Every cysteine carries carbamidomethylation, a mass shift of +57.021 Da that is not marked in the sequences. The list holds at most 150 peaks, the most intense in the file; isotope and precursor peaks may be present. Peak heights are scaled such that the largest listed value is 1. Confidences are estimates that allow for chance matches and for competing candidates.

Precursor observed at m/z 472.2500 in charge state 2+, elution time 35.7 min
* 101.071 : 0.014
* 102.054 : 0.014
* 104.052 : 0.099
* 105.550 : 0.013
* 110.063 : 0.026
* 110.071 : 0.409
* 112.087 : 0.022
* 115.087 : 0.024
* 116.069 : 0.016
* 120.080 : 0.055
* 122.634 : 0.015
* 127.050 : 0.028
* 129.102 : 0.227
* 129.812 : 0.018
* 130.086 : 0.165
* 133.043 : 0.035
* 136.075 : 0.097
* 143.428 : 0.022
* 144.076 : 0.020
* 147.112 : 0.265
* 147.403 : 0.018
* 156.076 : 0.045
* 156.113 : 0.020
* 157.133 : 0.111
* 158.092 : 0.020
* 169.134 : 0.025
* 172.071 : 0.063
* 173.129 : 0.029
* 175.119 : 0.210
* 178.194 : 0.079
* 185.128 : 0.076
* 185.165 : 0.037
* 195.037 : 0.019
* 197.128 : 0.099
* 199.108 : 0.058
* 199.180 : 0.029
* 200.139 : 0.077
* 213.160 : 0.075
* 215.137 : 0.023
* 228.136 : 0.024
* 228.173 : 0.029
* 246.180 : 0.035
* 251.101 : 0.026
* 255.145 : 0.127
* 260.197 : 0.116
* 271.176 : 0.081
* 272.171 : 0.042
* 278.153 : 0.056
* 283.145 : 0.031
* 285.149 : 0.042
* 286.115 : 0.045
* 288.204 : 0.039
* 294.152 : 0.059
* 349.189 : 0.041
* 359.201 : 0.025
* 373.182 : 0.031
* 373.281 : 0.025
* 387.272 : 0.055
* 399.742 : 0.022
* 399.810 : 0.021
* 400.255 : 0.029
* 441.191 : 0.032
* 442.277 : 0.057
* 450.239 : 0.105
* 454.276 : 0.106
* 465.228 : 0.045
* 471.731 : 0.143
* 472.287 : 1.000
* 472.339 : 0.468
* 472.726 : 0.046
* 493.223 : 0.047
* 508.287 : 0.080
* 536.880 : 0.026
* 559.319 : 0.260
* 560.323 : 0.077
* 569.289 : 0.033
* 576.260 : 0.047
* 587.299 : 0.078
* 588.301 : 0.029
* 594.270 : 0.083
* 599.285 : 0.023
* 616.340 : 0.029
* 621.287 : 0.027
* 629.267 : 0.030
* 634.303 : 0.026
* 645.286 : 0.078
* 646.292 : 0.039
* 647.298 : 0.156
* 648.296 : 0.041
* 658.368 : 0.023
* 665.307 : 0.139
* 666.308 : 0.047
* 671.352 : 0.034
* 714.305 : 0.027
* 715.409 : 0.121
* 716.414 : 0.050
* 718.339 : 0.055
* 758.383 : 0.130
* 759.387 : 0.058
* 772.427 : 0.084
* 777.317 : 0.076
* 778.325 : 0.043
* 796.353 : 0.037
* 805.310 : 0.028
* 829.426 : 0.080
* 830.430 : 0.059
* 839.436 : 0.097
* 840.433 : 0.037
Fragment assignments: 112.087 (immonium R-NH3); 144.076 (a2); 158.092 (y1-NH3); 172.071 (b2); 175.119 (y1); 271.176 (y2-NH3); 286.115 (b4); 288.204 (y2); 387.272 (y3); 559.319 (y5); 560.323 (y5 iso1); 715.409 (y7); 716.414 (y7 iso1); 772.427 (y8)
Likeliest peptide: NGGGVGDVLR (very high)
Mods: none
Chemical formula: C38H66N14O14
Monoisotopic mass: 942.4883 Da
Bonds covered: 7 of 9
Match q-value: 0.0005
Precursor neutral mass: 942.485 Da

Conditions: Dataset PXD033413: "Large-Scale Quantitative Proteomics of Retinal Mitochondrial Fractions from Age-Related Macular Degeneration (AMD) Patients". Species: Homo sapiens. Protease: trypsin. Data acquired on Orbitrap Fusion Lumos.